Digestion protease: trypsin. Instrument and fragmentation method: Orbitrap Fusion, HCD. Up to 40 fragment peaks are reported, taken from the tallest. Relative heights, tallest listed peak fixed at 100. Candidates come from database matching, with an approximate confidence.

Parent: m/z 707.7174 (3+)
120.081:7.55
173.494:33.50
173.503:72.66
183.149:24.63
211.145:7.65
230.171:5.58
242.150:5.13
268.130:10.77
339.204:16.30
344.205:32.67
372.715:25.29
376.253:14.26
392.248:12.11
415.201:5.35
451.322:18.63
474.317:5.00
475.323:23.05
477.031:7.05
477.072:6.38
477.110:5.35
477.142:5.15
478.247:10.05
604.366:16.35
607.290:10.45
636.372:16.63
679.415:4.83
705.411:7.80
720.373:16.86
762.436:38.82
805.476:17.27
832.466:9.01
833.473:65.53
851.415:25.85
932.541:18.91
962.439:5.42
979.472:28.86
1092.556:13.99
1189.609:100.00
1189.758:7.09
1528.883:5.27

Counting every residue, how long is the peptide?
Residue count: 17.

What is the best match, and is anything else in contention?
(tmtpro)-AVETGAVPLQMLETAMR [0.99]

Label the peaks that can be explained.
{"183.149": "internal PL-CO", "211.145": "internal PL", "242.150": "internal LQ", "339.204": "internal PLQ", "376.253": "b(1)", "475.323": "b(2)", "478.247": "y(4)", "604.366": "b(3)", "607.290": "y(5)", "705.411": "b(4)", "720.373": "y(6)", "762.436": "b(5)", "805.476": "a(6)", "833.473": "b(6)", "851.415": "y(7)", "932.541": "b(7)", "962.439": "y(8)-NH3", "979.472": "y(8)", "1092.556": "y(9)", "1189.609": "y(10)"}

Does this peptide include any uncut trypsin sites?
None.

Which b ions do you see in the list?
b1, b2, b3, b4, b5, b6 and b7.

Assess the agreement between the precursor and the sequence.
The calculated m/z comes out at 707.7171, for an error of +0.4 ppm.

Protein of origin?
Dual specificity protein kinase TTK (Ttk, P35761), residues 165 to 181.